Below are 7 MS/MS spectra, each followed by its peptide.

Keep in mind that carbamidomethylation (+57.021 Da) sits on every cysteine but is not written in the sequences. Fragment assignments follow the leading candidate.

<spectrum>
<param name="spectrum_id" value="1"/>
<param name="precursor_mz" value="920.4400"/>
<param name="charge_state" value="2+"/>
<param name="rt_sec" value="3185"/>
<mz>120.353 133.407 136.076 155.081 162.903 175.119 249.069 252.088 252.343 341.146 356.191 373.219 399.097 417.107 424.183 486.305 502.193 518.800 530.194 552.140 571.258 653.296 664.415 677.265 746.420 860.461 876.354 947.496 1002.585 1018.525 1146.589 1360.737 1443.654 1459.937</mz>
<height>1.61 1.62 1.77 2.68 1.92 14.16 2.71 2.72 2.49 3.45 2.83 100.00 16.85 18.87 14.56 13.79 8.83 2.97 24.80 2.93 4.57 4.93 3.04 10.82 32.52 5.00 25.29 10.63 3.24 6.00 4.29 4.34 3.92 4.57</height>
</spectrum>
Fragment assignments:
mz,ion
175.12,y(1) +R
373.22,y(3) +PT
486.31,y(4) +L
746.42,y(6) +PY
860.46,y(7) +N
947.50,y(8) +S
1018.53,y(9) +A
1146.59,y(10) +Q
356.19,y(3)-17
876.35,b(8)-17
136.08,immonium Y
Top candidate: CASDIFQASNPYLPTR
Chance of being right: 99%
Precursor mass error: +1.8 ppm
Intensity explained: 59%
Cleavages seen: 8 of 15
Stretches of unproven order: C1-F6, P11-Y12, P14-T15

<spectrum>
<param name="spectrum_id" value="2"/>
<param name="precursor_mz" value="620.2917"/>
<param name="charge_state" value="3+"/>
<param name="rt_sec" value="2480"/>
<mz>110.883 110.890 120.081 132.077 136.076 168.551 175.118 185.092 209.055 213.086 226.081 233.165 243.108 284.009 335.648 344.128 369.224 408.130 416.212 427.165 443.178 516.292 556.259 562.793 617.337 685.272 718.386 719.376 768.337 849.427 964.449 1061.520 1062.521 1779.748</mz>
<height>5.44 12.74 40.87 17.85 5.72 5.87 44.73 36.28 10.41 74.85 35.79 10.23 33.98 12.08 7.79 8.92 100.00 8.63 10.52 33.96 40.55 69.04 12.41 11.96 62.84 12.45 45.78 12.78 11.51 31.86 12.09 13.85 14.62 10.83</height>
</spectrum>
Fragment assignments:
mz,ion
175.12,y(1) +R
369.22,y(3) +PP
516.29,y(4) +F
617.34,y(5) +T
718.39,y(6) +T
849.43,y(7) +M
964.45,y(8) +D
243.11,b(2) +NQ
685.27,b(6)
416.21,y(7)-18(2+)
226.08,b(2)-17
185.09,int PS
213.09,int PD
344.13,int PDM
443.18,int PSEE
556.26,int PSEEL
120.08,immonium F
Top candidate: NQPSEELPDMTTFPPR
Chance of being right: 99%
Precursor mass error: -1.9 ppm
Intensity explained: 77%
Cleavages seen: 9 of 15
Stretches of unproven order: N1-Q2, P3-E6, L7-P8

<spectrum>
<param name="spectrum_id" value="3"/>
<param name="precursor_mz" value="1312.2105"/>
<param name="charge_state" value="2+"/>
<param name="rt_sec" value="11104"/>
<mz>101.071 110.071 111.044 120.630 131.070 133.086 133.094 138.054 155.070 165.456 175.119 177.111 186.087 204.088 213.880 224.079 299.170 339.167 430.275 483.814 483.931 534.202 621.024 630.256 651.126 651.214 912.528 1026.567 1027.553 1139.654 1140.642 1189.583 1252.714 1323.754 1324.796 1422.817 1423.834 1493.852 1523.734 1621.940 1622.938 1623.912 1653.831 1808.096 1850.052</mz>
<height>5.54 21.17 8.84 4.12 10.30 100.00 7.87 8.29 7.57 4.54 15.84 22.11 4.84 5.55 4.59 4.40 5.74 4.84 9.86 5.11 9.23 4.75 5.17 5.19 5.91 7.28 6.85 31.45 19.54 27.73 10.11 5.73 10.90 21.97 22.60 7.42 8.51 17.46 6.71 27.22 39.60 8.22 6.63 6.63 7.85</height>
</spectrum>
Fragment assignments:
mz,ion
175.12,y(1) +R
430.28,y(4) +GVV
912.53,y(9)
1026.57,y(11) +GG
1139.65,y(12) +L
1252.71,y(13) +I
1323.75,y(14) +A
1422.82,y(15) +V
1493.85,y(16) +A
1621.94,y(18) +GA
534.20,b(6)
630.26,b(7)-17
299.17,int GQL
101.07,immonium Q
1622.94,y(18)+i
Top candidate: GM(ox)GSGQLQNLGAAVAILGGPGTVQGVVR
Chance of being right: 90%
Precursor mass error: +5.8 ppm
Intensity explained: 40%
Cleavages seen: 11 of 27
Stretches of unproven order: G1-Q6, L7-L10, G11-A12, P20-Q24, G25-V27

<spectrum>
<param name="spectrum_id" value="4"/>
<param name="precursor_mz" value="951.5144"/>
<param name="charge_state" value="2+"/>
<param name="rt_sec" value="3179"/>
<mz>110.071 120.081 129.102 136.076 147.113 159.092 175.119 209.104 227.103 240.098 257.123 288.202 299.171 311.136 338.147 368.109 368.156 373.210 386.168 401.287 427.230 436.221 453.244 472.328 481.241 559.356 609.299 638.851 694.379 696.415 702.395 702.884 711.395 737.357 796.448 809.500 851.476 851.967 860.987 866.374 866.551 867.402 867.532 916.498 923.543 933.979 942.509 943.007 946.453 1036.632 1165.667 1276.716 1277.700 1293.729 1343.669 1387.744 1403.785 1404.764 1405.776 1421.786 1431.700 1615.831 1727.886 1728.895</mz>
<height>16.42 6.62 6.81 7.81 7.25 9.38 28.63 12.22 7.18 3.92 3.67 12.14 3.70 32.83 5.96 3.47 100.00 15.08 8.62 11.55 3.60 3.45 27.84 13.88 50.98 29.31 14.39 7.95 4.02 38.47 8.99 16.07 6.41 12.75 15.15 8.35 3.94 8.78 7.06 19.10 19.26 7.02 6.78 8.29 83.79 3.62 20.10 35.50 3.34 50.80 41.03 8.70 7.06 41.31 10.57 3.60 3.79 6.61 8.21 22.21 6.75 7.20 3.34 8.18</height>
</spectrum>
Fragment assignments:
mz,ion
175.12,y(1) +R
288.20,y(2) +L
401.29,y(3) +L
472.33,y(4) +A
559.36,y(5) +S
696.42,y(6) +H
809.50,y(7) +L
923.54,y(9) +GG
1036.63,y(10) +L
1165.67,y(11) +E
1293.73,y(12) +Q
1421.79,y(13) +Q
711.40,y(13)(2+)
796.45,y(15)(2+) +GL
311.14,b(3) +(pyro)-QAQ
368.16,b(4) +G
481.24,b(5) +L
609.30,b(6) +Q
737.36,b(7) +Q
1343.67,b(13)
638.85,y(12)-17(2+)
1403.79,y(13)-18
1404.76,y(13)-17
702.40,y(13)-18(2+)
702.88,y(13)-17(2+)
851.48,y(16)-18(2+)
851.97,y(16)-17(2+)
453.24,a(5)
942.51,precursor-18(2+)
943.01,precursor-17(2+)
257.12,int QQ
299.17,int QGL
386.17,int QQE
427.23,int QGLQ
110.07,immonium H
1405.78,y(13)-17+i
Top candidate: (pyro)-QAQGLQQELGGLHSALLR
Chance of being right: 99%
Precursor mass error: +1.2 ppm
Intensity explained: 79%
Cleavages seen: 14 of 17
Stretches of unproven order: Q1-Q3

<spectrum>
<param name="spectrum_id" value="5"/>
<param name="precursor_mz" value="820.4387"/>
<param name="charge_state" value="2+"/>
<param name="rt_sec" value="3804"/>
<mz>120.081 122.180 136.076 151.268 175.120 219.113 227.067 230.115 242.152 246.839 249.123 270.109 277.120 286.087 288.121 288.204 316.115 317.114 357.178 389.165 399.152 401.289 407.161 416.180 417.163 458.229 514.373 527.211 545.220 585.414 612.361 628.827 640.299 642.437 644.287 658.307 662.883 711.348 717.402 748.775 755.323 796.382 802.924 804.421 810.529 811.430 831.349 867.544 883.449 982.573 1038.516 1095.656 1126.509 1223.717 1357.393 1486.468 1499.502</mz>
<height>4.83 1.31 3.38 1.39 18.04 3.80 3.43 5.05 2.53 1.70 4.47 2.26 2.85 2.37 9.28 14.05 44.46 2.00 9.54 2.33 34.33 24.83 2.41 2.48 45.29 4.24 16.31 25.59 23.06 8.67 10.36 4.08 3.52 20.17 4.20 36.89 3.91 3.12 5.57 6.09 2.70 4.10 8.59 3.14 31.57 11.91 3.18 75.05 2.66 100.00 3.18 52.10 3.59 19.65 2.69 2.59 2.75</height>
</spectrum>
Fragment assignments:
mz,ion
175.12,y(1) +R
288.20,y(2) +L
401.29,y(3) +L
514.37,y(4) +L
585.41,y(5) +A
642.44,y(6) +G
810.53,y(8) +PA
867.54,y(9) +G
982.57,y(10) +D
1095.66,y(11) +L
1223.72,y(12) +Q
612.36,y(12)(2+)
662.88,y(13)(2+) +T
1126.51,b(12)
230.12,int TQ
242.15,int QL
270.11,int DGP
357.18,int QLD
458.23,int TQLD
Top candidate: (carb)-SNATQLDGPAGALLLR
Chance of being right: 90%
Precursor mass error: -3.7 ppm
Intensity explained: 56%
Cleavages seen: 12 of 15
Stretches of unproven order: S1-A3, P9-A10

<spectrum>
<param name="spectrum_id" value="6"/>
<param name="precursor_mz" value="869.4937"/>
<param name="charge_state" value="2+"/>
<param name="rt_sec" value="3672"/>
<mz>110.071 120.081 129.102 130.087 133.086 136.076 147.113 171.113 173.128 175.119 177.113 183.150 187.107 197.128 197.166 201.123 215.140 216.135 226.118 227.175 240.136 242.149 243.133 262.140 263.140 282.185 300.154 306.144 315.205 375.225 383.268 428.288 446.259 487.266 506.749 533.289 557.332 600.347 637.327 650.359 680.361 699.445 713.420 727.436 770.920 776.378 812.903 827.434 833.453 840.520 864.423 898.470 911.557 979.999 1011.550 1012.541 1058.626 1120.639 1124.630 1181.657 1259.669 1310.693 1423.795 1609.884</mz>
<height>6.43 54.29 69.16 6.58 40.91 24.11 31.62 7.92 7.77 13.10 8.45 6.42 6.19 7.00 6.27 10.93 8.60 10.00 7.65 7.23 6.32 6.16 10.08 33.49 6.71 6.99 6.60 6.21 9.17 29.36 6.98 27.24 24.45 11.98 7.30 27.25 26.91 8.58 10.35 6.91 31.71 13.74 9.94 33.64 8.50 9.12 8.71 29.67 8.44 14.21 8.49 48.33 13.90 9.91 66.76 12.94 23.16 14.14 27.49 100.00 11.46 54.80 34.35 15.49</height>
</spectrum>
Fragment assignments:
mz,ion
147.11,y(1) +K
262.14,y(2) +D
375.23,y(3) +L
446.26,y(4) +A
533.29,y(5) +S
680.36,y(6) +F
827.43,y(7) +F
898.47,y(8) +A
1011.55,y(9) +I
1124.63,y(10) +I
1181.66,y(11) +G
1310.69,y(12) +E
1423.80,y(13) +L
1609.88,y(15) +SV
216.14,b(2) +KS
315.21,b(3) +V
428.29,b(4) +L
557.33,b(5) +E
727.44,b(7) +GI
840.52,b(8) +I
911.56,b(9) +A
1058.63,b(10) +F
129.10,y(1)-18
130.09,y(1)-17
699.45,a(7)
171.11,int GI
187.11,int SV
215.14,int LE-28
227.18,int II
243.13,int LE
300.15,int LEG
306.14,int FSA
120.08,immonium F
Top candidate: KSVLEGIIAFFSALDK
Chance of being right: 99%
Precursor mass error: +0.9 ppm
Intensity explained: 74%
Cleavages seen: 15 of 15
Stretches of unproven order: none

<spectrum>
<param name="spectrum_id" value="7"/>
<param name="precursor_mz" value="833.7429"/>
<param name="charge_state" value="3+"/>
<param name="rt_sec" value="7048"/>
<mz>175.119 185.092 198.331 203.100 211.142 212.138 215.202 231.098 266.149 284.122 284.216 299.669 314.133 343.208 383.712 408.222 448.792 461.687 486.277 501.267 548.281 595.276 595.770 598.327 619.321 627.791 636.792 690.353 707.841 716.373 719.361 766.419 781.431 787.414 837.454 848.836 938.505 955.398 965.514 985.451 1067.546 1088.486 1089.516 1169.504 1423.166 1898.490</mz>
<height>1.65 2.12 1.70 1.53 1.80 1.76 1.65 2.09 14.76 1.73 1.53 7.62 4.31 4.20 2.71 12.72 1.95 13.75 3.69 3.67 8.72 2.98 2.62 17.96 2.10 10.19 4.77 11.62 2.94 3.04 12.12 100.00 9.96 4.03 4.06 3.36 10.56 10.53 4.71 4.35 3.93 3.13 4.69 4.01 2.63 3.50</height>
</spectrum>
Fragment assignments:
mz,ion
175.12,y(1) +R
343.21,y(3) +PA
598.33,y(6) +PGT
299.67,y(6)(2+)
766.42,y(8) +PA
383.71,y(8)(2+)
837.45,y(9) +A
938.51,y(10) +T
1067.55,y(11) +E
408.22,b(5)
619.32,b(7) +PN
690.35,b(8) +A
787.41,b(9) +P
212.14,a(3)
185.09,int TT-18
203.10,int TT
231.10,int TE
266.15,int APP
548.28,int PPAPNA
Top candidate: AAPPAPNAPAAGEDTTETAPAPGTPAR
Chance of being right: 90%
Precursor mass error: +1.2 ppm
Intensity explained: 63%
Cleavages seen: 11 of 26
Stretches of unproven order: A1-A5, P6-N7, A10-T16, P20-A21, P22-T24, P25-A26

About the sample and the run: Organism: Homo sapiens. Protease for the digest: trypsin. The peptide ions were fragmented by HCD.